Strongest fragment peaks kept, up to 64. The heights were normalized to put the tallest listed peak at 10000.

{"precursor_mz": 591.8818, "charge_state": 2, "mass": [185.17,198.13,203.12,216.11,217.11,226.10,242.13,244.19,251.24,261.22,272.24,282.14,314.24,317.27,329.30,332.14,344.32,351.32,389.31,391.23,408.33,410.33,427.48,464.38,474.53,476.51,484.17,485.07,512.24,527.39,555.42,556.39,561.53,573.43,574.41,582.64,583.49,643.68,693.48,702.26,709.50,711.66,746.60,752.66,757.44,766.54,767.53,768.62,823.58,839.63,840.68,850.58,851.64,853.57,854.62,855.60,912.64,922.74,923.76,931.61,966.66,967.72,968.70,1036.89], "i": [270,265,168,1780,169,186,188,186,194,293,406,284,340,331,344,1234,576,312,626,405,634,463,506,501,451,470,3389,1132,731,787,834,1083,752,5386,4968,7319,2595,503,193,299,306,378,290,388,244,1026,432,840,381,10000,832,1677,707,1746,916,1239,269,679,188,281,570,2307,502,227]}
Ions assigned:
b2-18	198.13
b2	216.11
y2	261.22
b3	344.32
y9^2+	484.17
y5-17	527.39
parent-18^2+	582.64
y6	643.68
b7	752.66
b8	823.58
y8	839.63
y8 iso1	840.68
b9	922.74
b9 iso1	923.76
y9	967.72
y9 iso1	968.70
b10	1036.89
Match: SKKPVVLAVNK, 0.98
Modified residues: none
Molecular formula: C54H99N15O14
Monoisotopic mass: 1181.7496 Da
Precursor mass error: -0.5 ppm
Explained intensity: 45%
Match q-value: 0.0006
Organism: Staphylococcus aureus
Neutral mass: 1181.749 Da

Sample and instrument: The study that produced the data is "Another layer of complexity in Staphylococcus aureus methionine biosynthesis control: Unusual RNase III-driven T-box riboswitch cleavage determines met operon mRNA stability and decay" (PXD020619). Sample organism: Staphylococcus aureus subsp. aureus str. Newman. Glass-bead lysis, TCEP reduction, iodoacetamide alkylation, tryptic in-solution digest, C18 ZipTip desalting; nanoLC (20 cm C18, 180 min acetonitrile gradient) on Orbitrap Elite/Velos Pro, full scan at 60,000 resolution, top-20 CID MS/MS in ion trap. Conditions of this sample: strain: Newman; material: cells; medium: chemically defined medium without methionine; treatment: methionine addition after methionine deprivation; dose: 10 mM methionine. Digestion was done with trypsin. Low-resolution MS/MS; allow 0.5 m/z on fragment masses.